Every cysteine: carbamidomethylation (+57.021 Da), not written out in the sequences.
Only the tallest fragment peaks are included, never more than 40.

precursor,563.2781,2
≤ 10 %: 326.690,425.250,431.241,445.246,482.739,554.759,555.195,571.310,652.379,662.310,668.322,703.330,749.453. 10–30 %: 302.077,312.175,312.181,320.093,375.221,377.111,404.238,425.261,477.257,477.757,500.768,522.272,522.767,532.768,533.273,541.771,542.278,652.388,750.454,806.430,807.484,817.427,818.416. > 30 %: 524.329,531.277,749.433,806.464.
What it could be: {"(+43.01)-EM(+15.99)GPQVIHR": "85%"}
PTMs: carbamylation on the N-terminus and oxidation on M2
Formula: C46H76N16O15S
Mass error: +1.7 ppm
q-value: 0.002
Source protein: Actin, cytoplasmic 2 (NEF87_003313, A0ABY6HUK8)
Location: 367-375
Organism: Candidatus Lokiarchaeum
Measured neutral mass: 1124.542 Da
Residues the ladder does not order: H8-R9
Explained peaks:
ion	m/z
y2	312.175
y3	425.261
y4	524.329
y5	652.388
y6	749.433
y6(2+)	375.221
y7	806.464
y8(2+)	477.257
b2	320.093
b3	377.111
b2-H2O	302.077
parent-CH4SO(2+)	531.277
parent-NH3(2+)	554.759

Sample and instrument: The biological source of the sample is Candidatus Lokiarchaeum ossiferum. The sample: material: formaldehyde-crosslinked cell lysate; treatment: anti-Lokiactin antibody pull-down; extract: immunoprecipitation, on-bead digest. The digestion used trypsin. For these measurements the instrument was timsTOF HT.